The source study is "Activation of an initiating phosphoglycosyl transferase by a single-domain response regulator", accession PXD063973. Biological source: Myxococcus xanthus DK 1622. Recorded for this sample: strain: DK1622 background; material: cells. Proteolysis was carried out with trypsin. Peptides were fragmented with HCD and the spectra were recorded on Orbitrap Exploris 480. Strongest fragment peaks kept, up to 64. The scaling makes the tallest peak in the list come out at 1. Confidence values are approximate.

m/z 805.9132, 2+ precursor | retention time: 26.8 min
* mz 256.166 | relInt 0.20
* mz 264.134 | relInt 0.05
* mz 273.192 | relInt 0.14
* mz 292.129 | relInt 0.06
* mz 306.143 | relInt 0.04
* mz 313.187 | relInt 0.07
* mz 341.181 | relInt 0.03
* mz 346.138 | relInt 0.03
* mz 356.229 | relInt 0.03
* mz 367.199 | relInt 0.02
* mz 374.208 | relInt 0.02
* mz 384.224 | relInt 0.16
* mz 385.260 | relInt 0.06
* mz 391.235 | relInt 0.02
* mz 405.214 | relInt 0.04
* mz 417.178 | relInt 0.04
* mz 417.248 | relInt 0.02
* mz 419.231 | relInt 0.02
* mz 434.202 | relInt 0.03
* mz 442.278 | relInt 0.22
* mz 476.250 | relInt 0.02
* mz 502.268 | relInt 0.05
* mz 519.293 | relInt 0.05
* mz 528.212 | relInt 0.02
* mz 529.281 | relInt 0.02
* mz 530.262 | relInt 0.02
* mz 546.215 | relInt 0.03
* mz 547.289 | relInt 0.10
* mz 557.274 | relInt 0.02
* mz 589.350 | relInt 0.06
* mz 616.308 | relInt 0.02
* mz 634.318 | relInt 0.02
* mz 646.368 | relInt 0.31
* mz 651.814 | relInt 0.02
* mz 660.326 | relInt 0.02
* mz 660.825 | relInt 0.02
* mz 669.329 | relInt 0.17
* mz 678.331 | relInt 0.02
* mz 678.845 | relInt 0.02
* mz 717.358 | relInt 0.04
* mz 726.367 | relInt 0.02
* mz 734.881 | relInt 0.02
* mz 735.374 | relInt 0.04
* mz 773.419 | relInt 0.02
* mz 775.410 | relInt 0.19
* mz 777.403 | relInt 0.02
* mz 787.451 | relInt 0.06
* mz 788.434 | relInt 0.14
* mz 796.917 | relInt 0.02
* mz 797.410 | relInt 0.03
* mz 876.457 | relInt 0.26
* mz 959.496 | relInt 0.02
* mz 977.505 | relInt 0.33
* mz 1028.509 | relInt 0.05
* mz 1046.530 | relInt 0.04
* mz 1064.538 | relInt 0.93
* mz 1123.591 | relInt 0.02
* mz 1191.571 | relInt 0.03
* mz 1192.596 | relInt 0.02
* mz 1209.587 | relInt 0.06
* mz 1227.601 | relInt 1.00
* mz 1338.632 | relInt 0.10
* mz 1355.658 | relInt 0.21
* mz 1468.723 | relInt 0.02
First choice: AALQYSTTEGFGPLR
Match probability: 99%
Mods: none
Molecular formula: C72H111N19O23
Precursor mass error: +1.1 ppm
Share of listed intensity explained: 83%
Explained peaks:
* mz 256.166 | relInt 0.20 | label b3+
* mz 264.134 | relInt 0.05 | label QY-CO internal
* mz 273.192 | relInt 0.14 | label unknown
* mz 292.129 | relInt 0.06 | label QY internal
* mz 306.143 | relInt 0.04 | label unknown
* mz 313.187 | relInt 0.07 | label ALQ internal
* mz 341.181 | relInt 0.03 | label unknown
* mz 346.138 | relInt 0.03 | label unknown
* mz 356.229 | relInt 0.03 | label a4+
* mz 367.199 | relInt 0.02 | label b4-NH3+
* mz 374.208 | relInt 0.02 | label unknown
* mz 384.224 | relInt 0.16 | label b4+
* mz 385.260 | relInt 0.06 | label y3+
* mz 391.235 | relInt 0.02 | label unknown
* mz 405.214 | relInt 0.04 | label LQY internal
* mz 417.178 | relInt 0.04 | label unknown
* mz 417.248 | relInt 0.02 | label unknown
* mz 419.231 | relInt 0.02 | label unknown
* mz 434.202 | relInt 0.03 | label unknown
* mz 442.278 | relInt 0.22 | label y4+
* mz 476.250 | relInt 0.02 | label ALQY internal
* mz 502.268 | relInt 0.05 | label unknown
* mz 519.293 | relInt 0.05 | label a5+
* mz 528.212 | relInt 0.02 | label unknown
* mz 529.281 | relInt 0.02 | label b5-H2O+
* mz 530.262 | relInt 0.02 | label b5-NH3+
* mz 546.215 | relInt 0.03 | label unknown
* mz 547.289 | relInt 0.10 | label b5+
* mz 557.274 | relInt 0.02 | label unknown
* mz 589.350 | relInt 0.06 | label y5+
* mz 616.308 | relInt 0.02 | label b6-H2O+
* mz 634.318 | relInt 0.02 | label b6+
* mz 646.368 | relInt 0.31 | label y6+
* mz 651.814 | relInt 0.02 | label unknown
* mz 660.326 | relInt 0.02 | label unknown
* mz 660.825 | relInt 0.02 | label unknown
* mz 669.329 | relInt 0.17 | label y12-H2O++
* mz 678.331 | relInt 0.02 | label y12++
* mz 678.845 | relInt 0.02 | label unknown
* mz 717.358 | relInt 0.04 | label b7-H2O+
* mz 726.367 | relInt 0.02 | label y13-NH3++
* mz 734.881 | relInt 0.02 | label y13++
* mz 735.374 | relInt 0.04 | label b7+
* mz 773.419 | relInt 0.02 | label unknown
* mz 775.410 | relInt 0.19 | label y7+
* mz 777.403 | relInt 0.02 | label unknown
* mz 787.451 | relInt 0.06 | label unknown
* mz 788.434 | relInt 0.14 | label unknown
* mz 796.917 | relInt 0.02 | label unknown
* mz 797.410 | relInt 0.03 | label unknown
* mz 876.457 | relInt 0.26 | label y8+
* mz 959.496 | relInt 0.02 | label y9-H2O+
* mz 977.505 | relInt 0.33 | label y9+
* mz 1028.509 | relInt 0.05 | label unknown
* mz 1046.530 | relInt 0.04 | label y10-H2O+
* mz 1064.538 | relInt 0.93 | label y10+
* mz 1123.591 | relInt 0.02 | label unknown
* mz 1191.571 | relInt 0.03 | label unknown
* mz 1192.596 | relInt 0.02 | label unknown
* mz 1209.587 | relInt 0.06 | label y11-H2O+
* mz 1227.601 | relInt 1.00 | label y11+
* mz 1338.632 | relInt 0.10 | label y12-NH3+
* mz 1355.658 | relInt 0.21 | label y12+
* mz 1468.723 | relInt 0.02 | label unknown